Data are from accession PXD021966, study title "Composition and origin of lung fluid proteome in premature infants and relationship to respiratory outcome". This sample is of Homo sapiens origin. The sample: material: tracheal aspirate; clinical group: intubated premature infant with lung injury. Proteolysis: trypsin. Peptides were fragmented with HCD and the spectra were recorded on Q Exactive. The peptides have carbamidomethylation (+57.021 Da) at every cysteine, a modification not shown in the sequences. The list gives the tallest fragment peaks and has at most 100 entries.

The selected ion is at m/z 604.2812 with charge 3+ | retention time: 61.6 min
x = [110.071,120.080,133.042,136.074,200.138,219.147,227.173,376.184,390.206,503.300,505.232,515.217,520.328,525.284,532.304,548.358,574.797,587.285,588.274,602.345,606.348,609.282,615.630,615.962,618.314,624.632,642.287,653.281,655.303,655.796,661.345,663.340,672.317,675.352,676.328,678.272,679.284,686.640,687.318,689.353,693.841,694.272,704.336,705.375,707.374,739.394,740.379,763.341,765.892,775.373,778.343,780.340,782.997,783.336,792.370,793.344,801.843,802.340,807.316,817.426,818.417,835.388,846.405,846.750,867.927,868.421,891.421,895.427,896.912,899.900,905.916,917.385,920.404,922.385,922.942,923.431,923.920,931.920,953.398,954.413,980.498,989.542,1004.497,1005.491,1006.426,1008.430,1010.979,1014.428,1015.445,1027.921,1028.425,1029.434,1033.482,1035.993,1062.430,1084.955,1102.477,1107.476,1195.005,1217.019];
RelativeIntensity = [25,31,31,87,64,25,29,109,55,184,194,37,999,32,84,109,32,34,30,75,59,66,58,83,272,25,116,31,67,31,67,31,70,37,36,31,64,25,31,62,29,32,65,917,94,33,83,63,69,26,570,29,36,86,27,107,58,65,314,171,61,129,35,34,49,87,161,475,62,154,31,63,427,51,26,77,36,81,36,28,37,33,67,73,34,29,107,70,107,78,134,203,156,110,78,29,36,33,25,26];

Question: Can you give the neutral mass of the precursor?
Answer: Computed: 1809.822 Da. Method: (m/z − 1.00728) × 3.

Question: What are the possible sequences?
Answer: DRDQYELLCLDNTR (prob. 99%)

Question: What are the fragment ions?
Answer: 778.343 is y6, 920.404 is b7, 807.316 is b6, 618.314 is y5, 505.232 is y4, 891.421 is y7, 1033.482 is b8, 136.074 is imm(Y), 1005.491 is a8, 1004.497 is y8, 390.206 is y3, 515.217 is b4, 133.042 is imm(C(cam)), 678.272 is b5, 905.916 is prec++